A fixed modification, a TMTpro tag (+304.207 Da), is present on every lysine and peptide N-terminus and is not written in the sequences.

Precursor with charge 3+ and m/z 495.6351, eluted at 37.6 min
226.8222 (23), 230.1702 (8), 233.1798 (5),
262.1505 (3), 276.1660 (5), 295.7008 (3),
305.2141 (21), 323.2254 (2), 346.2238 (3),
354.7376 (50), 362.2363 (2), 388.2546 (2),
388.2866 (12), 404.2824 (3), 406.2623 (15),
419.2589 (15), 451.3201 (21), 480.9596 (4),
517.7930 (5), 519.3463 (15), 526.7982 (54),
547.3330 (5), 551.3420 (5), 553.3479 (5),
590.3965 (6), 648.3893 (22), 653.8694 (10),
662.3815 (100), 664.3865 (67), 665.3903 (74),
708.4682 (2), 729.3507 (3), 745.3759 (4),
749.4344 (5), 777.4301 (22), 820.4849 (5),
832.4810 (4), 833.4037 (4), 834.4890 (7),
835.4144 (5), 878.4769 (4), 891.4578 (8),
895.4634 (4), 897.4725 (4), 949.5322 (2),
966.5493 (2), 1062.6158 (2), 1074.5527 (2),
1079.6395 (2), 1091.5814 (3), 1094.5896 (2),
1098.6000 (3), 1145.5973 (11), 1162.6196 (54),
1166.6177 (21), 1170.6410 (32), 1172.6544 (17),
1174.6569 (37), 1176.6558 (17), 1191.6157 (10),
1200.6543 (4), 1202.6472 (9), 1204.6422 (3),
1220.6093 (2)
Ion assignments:
m/z 451.32: y1
m/z 708.47: y3
m/z 354.74: y3^2
m/z 419.26: y4^2
m/z 966.55: y5
m/z 1079.64: y6
m/z 406.26: b1
m/z 519.35: b2
m/z 648.39: b3
m/z 777.43: b4
m/z 878.48: b5
m/z 517.79: b6^2
m/z 590.40: y2-NH3
m/z 295.70: y2-NH3^2
m/z 346.22: y3-NH3^2
m/z 820.48: y4-NH3
m/z 949.53: y5-NH3
m/z 1062.62: y6-NH3
m/z 749.43: a4
m/z 305.21: intact tag
Sequences that fit:
* TIEETRK (confidence 99%)
Modified residues: only the fixed ones
Calculated monoisotopic mass: 1483.8855 Da
Precursor mass error: -1.4 ppm
Share of listed intensity explained: 25%
Bonds covered: 6 of 6
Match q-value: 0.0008
Measured neutral mass: 1483.883 Da
Residues whose order the peaks leave open: none

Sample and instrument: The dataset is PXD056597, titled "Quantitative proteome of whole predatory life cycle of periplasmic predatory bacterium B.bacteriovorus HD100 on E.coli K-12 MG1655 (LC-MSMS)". Sample source (organism): Bdellovibrio bacteriovorus HD100. Sample conditions: strain: HD100 and K-12 MG1655; material: cell pellet; genotype: wild type; medium: Ca/HEPES buffer. Digestion of the proteins employed trypsin. The peptides were measured on Orbitrap Fusion Lumos.